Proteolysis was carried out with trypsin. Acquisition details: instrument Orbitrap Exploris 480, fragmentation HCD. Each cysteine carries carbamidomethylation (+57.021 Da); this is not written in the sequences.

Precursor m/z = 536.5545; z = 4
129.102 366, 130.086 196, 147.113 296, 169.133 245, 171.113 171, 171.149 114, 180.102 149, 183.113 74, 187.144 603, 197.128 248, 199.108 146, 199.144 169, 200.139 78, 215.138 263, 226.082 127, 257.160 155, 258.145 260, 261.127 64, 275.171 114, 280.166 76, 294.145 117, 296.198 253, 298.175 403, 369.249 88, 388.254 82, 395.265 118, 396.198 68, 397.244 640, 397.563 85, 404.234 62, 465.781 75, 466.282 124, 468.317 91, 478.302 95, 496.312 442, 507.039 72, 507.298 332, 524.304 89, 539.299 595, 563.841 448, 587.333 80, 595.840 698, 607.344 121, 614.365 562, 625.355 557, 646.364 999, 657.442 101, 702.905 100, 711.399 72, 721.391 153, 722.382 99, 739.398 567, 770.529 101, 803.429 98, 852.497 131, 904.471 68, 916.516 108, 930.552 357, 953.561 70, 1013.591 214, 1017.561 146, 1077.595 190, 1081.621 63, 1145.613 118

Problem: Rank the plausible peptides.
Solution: TPVVVENITLM(ox)CLRILQK (0.95)

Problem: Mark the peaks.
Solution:
m/z 646.364: y10++
m/z 595.840: y9++
m/z 397.244: b4
m/z 187.144: int(IT-CO)
m/z 539.299: y8++
m/z 739.398: b7
m/z 614.365: y10-CH4SO++
m/z 625.355: b6
m/z 563.841: y9-CH4SO++
m/z 496.312: b5
m/z 298.175: b3
m/z 129.102: y1-H2O
m/z 930.552: y7
m/z 507.298: y8-CH4SO++
m/z 147.113: y1
m/z 215.138: int(IT)
m/z 258.145: y2-NH3
m/z 296.198: int(PVV)
m/z 197.128: int(PV)
m/z 169.133: int(PV-CO)
m/z 1013.591: y8-CH4SO
m/z 130.086: y1-NH3
m/z 1077.595: y8
m/z 171.113: a2
m/z 199.144: int(VV)
m/z 257.160: y2-H2O
m/z 721.391: b7-H2O
m/z 199.108: b2
m/z 607.344: b6-H2O
m/z 395.265: int(PVVV)
m/z 275.171: y2
m/z 171.149: int(VV-CO)
m/z 657.442: y5
m/z 770.529: y6
m/z 702.905: y11++
m/z 478.302: b5-H2O
m/z 468.317: a5
m/z 524.304: int(PVVVE)
m/z 369.249: a4
m/z 397.563: y9+++
m/z 388.254: y3
m/z 587.333: y9-NH3++
m/z 280.166: b3-H2O
m/z 465.781: y7++
m/z 711.399: a7
m/z 261.127: int(LM(ox))

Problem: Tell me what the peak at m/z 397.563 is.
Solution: m/z 397.563 is identified as y9+++, representing the last 9 residues (LMCLRILQK), charge 3+.

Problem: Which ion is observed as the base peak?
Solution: Ion: y10++. m/z: 646.364. Corresponds to the last 10 residues (TLMCLRILQK), charge 2+.